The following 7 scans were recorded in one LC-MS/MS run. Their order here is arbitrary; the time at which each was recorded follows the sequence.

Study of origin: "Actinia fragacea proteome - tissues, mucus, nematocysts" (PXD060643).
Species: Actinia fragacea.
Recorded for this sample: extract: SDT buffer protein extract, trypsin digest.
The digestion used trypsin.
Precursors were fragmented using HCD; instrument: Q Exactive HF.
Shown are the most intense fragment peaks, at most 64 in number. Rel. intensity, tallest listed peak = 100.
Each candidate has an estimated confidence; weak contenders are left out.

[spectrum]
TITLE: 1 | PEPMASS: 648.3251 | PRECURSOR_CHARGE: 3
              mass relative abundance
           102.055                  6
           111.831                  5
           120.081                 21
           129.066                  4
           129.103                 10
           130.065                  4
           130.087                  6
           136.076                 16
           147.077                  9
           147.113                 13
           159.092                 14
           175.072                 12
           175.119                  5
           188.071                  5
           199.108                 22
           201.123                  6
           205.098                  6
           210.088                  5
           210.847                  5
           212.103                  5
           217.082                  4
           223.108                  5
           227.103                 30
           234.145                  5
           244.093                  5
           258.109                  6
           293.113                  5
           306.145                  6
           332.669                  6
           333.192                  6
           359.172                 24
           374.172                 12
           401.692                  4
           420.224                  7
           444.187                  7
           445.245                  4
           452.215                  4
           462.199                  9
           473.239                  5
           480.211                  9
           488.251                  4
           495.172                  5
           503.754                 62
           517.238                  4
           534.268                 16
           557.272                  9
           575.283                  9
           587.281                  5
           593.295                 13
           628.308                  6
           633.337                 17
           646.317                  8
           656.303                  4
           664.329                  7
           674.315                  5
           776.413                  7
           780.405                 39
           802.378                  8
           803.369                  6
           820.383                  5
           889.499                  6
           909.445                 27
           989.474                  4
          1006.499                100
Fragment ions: immonium E = 102.055, immonium F = 120.081, y1-H2O = 129.103, y1-NH3 = 130.087, a2 = 147.077, y1 = 147.113, immonium W = 159.092, b2 = 175.072, int. PE-CO = 199.108, int. GF = 205.098, int. PE = 227.103, b3-H2O = 258.109, int. TGF = 306.145, y2 = 333.192, int. PEF = 374.172, y3 = 420.224, a5 = 452.215, b5-H2O = 462.199, int. VPEF = 473.239, b5 = 480.211, y8²⁺ = 503.754, y4-NH3 = 517.238, y4 = 534.268, b6-H2O = 575.283, int. PEFVN = 587.281, b6 = 593.295, y5 = 633.337, b7-H2O = 646.317, b7 = 664.329, int. PEFVNS = 674.315, y6 = 780.405, b9-H2O = 820.383, y7 = 909.445, y8-NH3 = 989.474, y8 = 1006.499
Candidate peptides:
- SSTGFIASSVPEFVNSWK - confident
Eluted at 74.0 min

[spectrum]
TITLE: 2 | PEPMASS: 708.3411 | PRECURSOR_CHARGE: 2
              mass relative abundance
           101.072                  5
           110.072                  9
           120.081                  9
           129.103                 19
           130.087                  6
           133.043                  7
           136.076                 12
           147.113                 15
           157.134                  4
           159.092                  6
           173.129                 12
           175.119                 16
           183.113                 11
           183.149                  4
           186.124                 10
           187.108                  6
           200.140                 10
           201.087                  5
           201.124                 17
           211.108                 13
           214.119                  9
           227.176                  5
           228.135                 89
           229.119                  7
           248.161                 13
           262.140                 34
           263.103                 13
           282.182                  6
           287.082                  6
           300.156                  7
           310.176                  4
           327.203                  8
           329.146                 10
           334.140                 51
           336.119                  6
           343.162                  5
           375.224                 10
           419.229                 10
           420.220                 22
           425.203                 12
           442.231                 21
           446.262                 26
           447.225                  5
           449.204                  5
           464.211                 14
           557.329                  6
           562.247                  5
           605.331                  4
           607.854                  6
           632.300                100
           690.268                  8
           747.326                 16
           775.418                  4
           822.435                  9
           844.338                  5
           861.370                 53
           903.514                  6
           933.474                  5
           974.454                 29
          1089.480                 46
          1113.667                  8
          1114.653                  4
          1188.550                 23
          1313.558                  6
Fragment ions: y1 = 175.119, int. NV-CO = 186.124, a2 = 200.140, int. DI-CO = 201.124, b2-NH3 = 211.108, int. NV = 214.119, b2 = 228.135, int. DI = 229.119, b3-NH3 = 310.176, b3 = 327.203, int. NVD = 329.146, int. DIN = 343.162, y4 = 420.220, b4-NH3 = 425.203, b4 = 442.231, y6 = 632.300, y7 = 747.326, y8-NH3 = 844.338, y8 = 861.370, y9 = 974.454, y10 = 1089.480, y11 = 1188.550
Candidate peptides:
- LNVDINDPN[Deamidated]SASR - confident
Eluted at 35.0 min

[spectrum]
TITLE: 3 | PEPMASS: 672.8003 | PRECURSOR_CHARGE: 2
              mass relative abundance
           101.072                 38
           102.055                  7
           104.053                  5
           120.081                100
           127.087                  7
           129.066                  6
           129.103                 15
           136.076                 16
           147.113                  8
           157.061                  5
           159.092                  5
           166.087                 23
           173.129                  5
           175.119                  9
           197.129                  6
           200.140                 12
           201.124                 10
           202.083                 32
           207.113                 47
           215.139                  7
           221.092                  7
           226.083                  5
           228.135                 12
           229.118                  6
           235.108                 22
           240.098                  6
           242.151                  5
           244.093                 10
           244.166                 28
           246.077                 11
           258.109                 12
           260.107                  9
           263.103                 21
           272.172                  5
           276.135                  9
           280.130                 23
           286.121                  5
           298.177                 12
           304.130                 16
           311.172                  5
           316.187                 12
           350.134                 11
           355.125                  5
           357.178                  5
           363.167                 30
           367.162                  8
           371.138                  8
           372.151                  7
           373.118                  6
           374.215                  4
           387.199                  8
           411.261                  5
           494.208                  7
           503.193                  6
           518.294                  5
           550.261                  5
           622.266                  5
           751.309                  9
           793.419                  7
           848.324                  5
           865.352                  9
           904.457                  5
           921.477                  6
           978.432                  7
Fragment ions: immonium Q = 101.072, immonium E = 102.055, immonium M = 104.053, immonium F = 120.081, y1 = 166.087, int. IS-CO = 173.129, int. NI-CO = 200.140, int. IS = 201.124, int. SN = 202.083, a2 = 207.113, int. EN-H2O = 226.083, int. NI = 228.135, b2 = 235.108, int. QE-H2O = 240.098, int. EN = 244.093, int. QE = 258.109, int. QM = 260.107, y2-NH3 = 263.103, int. FQ = 276.135, y2 = 280.130, y3-NH3 = 350.134, int. ENI = 357.178, b3 = 363.167, y3 = 367.162, int. QEN = 372.151, b4 = 494.208, int. MQEN = 503.193, b5 = 622.266, b6 = 751.309, b7-NH3 = 848.324, b7 = 865.352, b8 = 978.432
Candidate peptides:
- SFQMQENISNF - confident
Eluted at 62.3 min

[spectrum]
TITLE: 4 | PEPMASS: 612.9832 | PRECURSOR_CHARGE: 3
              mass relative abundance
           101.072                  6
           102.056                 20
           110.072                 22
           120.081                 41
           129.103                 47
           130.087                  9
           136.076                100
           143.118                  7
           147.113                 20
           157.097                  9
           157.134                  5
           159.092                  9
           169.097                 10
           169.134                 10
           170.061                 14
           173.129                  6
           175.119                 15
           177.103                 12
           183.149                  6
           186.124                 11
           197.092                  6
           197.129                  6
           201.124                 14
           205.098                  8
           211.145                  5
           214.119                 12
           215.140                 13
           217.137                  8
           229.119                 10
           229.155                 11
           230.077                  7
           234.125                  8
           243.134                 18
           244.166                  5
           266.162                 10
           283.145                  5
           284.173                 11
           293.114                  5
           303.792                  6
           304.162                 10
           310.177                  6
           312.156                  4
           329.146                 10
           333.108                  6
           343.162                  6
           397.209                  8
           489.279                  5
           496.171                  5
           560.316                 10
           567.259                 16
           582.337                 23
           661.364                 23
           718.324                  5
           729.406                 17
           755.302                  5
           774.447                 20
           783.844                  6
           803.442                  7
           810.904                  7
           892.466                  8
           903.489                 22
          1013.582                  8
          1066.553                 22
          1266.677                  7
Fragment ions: immonium E = 102.056, immonium Y = 136.076, y1 = 175.119, a2 = 186.124, b2-NH3 = 197.092, b2 = 214.119, y2 = 304.162, b3 = 329.146, int. NDL = 343.162, y3 = 489.279, y4 = 560.316, y5 = 661.364, y6 = 774.447, y7 = 903.489, y8 = 1066.553, y10 = 1266.677
Candidate peptides:
- VNDLESLYEITAK[Carbamidomethyl]ER - fairly confident
Eluted at 55.2 min

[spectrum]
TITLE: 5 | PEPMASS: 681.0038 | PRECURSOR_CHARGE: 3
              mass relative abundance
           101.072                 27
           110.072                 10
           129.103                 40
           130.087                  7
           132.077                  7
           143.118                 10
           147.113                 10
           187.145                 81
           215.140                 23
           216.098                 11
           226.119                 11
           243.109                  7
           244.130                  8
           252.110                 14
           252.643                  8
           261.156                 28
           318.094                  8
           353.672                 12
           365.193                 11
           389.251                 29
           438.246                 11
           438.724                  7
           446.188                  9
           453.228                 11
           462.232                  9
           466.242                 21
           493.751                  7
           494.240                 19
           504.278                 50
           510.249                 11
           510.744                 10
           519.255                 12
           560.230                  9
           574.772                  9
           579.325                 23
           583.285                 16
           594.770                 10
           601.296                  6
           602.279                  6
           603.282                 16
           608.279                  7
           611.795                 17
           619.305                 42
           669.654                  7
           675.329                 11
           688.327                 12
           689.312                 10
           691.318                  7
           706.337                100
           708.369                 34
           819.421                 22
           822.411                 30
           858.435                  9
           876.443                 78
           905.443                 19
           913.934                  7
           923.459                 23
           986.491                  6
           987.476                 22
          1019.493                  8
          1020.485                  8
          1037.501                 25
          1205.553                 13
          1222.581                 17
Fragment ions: immonium Q = 101.072, immonium H = 110.072, y1-H2O = 129.103, y1-NH3 = 130.087, y1 = 147.113, a2 = 187.145, b2 = 215.140, int. NT = 216.098, int. NQ = 243.109, y2-NH3 = 244.130, int. NH = 252.110, y4²⁺ = 252.643, y2 = 261.156, int. SN[Deamidated]D = 318.094, y6²⁺ = 353.672, int. INH = 365.193, y3 = 389.251, a4 = 438.246, y8²⁺ = 438.724, int. SN[Deamidated]DK = 446.188, b8-H2O²⁺ = 453.228, b8²⁺ = 462.232, b4 = 466.242, y9-H2O²⁺ = 493.751, y9-NH3²⁺ = 494.240, y4 = 504.278, b9-H2O²⁺ = 510.249, b9-NH3²⁺ = 510.744, b9²⁺ = 519.255, b10-NH3²⁺ = 574.772, b5 = 579.325, b10²⁺ = 583.285, y5-H2O = 601.296, y5-NH3 = 602.279, b11-NH3²⁺ = 603.282, b11²⁺ = 611.795, y5 = 619.305, prec-NH3³⁺ = 675.329, y6-H2O = 688.327, y6-NH3 = 689.312, y6 = 706.337, b6 = 708.369, y7 = 819.421, b7 = 822.411, y8-H2O = 858.435, y8 = 876.443, b8-H2O = 905.443, y16²⁺ = 913.934, b8 = 923.459, y9-H2O = 986.491, y9-NH3 = 987.476, b9-H2O = 1019.493, b9-NH3 = 1020.485, b9 = 1037.501, b11-NH3 = 1205.553, b11 = 1222.581
Candidate peptides:
- TINHLENTNQGLSN[Deamidated]DKNK - fairly confident
Eluted at 15.5 min

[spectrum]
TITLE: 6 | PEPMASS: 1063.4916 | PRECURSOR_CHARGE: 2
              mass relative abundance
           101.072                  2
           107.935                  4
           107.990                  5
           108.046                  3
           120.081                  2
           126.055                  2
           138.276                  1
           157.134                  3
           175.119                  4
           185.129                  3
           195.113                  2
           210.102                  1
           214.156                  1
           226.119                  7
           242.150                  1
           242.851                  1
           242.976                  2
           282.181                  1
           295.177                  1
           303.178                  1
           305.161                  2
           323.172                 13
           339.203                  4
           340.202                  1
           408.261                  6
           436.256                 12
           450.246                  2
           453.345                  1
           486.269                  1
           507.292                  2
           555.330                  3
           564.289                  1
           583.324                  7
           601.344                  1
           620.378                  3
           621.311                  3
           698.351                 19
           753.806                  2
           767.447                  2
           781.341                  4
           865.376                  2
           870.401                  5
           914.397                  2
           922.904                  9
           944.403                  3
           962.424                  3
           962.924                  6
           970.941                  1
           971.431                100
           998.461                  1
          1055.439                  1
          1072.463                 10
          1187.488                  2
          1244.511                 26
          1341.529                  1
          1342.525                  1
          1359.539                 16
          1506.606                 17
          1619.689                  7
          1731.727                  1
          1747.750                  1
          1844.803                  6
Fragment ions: immonium Q = 101.072, immonium F = 120.081, a2 = 157.134, y1 = 175.119, b2 = 185.129, int. PP = 195.113, int. QI-CO = 214.156, int. PQ = 226.119, int. QI = 242.150, b3 = 282.181, y2 = 303.178, int. PPQ = 323.172, int. PQI = 339.203, int. LPPQ = 436.256, y3 = 450.246, int. PQIF = 486.269, b5 = 507.292, y4 = 564.289, int. PPQIF = 583.324, b6 = 620.378, y5 = 621.311, int. PPQIFN[Deamidated] = 698.351, y12²⁺ = 753.806, b7 = 767.447, y6 = 781.341, y14-H2O²⁺ = 865.376, y15-NH3²⁺ = 914.397, y15²⁺ = 922.904, y7 = 944.403, y16-H2O²⁺ = 962.424, y16-NH3²⁺ = 962.924, y16²⁺ = 971.431, y8-NH3 = 1055.439, y8 = 1072.463, y9 = 1187.488, y10 = 1244.511, y11-H2O = 1341.529, y11-H2O 13C = 1342.525, y11 = 1359.539, y12 = 1506.606, y13 = 1619.689, y14 = 1747.750, y15 = 1844.803
Candidate peptides:
- ALPPQIFN[Deamidated]GDQYC[Carbamidomethyl]GNFQR - confident
Eluted at 59.8 min

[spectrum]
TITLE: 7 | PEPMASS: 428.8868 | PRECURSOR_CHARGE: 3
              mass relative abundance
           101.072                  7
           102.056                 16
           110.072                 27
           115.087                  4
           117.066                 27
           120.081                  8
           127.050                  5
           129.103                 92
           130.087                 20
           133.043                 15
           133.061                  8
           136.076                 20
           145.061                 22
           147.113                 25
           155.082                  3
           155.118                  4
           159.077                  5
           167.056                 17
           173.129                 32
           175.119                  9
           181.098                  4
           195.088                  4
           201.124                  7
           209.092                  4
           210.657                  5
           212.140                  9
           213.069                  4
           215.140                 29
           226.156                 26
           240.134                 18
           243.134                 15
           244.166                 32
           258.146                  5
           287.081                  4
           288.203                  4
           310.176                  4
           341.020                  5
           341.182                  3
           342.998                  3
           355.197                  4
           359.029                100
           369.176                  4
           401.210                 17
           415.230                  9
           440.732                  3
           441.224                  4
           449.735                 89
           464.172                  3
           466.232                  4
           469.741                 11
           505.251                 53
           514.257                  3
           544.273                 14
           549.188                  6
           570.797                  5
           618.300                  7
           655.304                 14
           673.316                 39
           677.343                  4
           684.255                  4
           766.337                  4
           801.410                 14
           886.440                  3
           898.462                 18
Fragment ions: immonium E = 102.056, a2 = 117.066, b2-H2O = 127.050, y1-H2O = 129.103, y1-NH3 = 130.087, b2 = 145.061, y1 = 147.113, int. SL-CO = 173.129, int. SL = 201.124, int. LE-CO = 215.140, y2-H2O = 226.156, b3-H2O = 240.134, int. LE = 243.134, y2 = 244.166, b3 = 258.146, y3-NH3 = 341.182, int. EPK = 355.197, b4-H2O = 369.176, y7²⁺ = 401.210, y4 = 415.230, y8-H2O²⁺ = 440.732, y8-NH3²⁺ = 441.224, y8²⁺ = 449.735, b5-H2O = 466.232, y9-H2O²⁺ = 505.251, y9²⁺ = 514.257, y5 = 544.273, y10²⁺ = 570.797, y6-H2O = 655.304, y6 = 673.316, y7 = 801.410, y8 = 898.462
Candidate peptides:
- GSLEPKEEGNPK - confident
Eluted at 9.4 min